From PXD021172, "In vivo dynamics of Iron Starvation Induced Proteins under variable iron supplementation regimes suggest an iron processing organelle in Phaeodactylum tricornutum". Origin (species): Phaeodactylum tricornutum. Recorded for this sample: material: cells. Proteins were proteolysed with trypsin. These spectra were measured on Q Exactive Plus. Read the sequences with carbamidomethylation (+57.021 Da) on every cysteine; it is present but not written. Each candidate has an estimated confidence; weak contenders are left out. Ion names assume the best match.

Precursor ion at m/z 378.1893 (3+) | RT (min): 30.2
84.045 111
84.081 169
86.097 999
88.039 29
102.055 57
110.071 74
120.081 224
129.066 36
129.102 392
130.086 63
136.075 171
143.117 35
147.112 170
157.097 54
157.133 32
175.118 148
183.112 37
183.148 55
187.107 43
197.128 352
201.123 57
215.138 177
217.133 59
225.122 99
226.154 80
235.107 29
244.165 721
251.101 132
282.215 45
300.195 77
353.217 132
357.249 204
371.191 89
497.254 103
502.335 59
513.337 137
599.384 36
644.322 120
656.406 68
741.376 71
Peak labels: 175.118 [y1], 497.254 [y4], 644.322 [y5], 741.376 [y6], 371.191 [y6++], 201.123 [a2], 84.045 [immonium Q-NH3], 86.097 [immonium L/I], 88.039 [immonium D], 110.071 [immonium H], 120.081 [immonium F], 136.075 [immonium Y]
What it could be:
* IDYPFGQHR	high
Modifications: none
Monoisotopic mass: 1131.5461 Da
Matched intensity: 38%
Bond coverage: 4 of 8
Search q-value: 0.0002
From protein: NADH dehydrogenase [ubiquinone] 1 alpha subcomplex subunit 12 (PTTT1_LOCUS52104, A0A8J9TNG8)
Order not shown by the fragments: I1-Y3, G6-H8